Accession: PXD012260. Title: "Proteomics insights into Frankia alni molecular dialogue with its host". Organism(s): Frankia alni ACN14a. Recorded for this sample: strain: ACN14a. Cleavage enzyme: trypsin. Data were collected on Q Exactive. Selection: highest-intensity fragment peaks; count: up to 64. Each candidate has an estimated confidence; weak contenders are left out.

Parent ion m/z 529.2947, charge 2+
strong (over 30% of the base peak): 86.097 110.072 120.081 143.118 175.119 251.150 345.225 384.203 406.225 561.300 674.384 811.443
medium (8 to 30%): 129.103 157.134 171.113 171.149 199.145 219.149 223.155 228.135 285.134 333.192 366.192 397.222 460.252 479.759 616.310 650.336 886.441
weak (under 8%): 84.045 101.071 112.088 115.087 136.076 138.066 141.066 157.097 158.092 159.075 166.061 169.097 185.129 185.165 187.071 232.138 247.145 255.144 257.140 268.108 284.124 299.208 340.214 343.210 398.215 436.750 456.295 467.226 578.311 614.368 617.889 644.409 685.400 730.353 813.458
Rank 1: VFHLTDLGR 99%
Mods: none
Molecular formula: C48H76N14O13
Calculated mass: 1056.5716 Da
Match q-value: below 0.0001
Protein's organism: Frankia alni
Order not fixed by the main ion series: none
Explained peaks: 175.119 (y1+) | 232.138 (y2+) | 345.225 (y3+) | 460.252 (y4+) | 561.300 (y5+) | 674.384 (y6+) | 811.443 (y7+) | 406.225 (y7++) | 479.759 (y8++) | 247.145 (b2+) | 384.203 (b3+) | 158.092 (y1-NH3+) | 397.222 (y7-H2O++) | 366.192 (b3-H2O+) | 219.149 (a2+) | 223.155 (int. HL-CO) | 251.150 (int. HL) | 257.140 (int. FH-CO) | 285.134 (int. FH) | 467.226 (int. HLTD) | 86.097 (imm(L/I)) | 110.072 (imm(H)) | 112.088 (imm(R-NH3)) | 120.081 (imm(F))
Likely also present: AVGVNPADWK (2+), giving 171.113 (b2+) | 228.135 (b3+) | 333.192 (y2+) | 616.310 (y5+) | 730.353 (y6+) | 886.441 (y8+)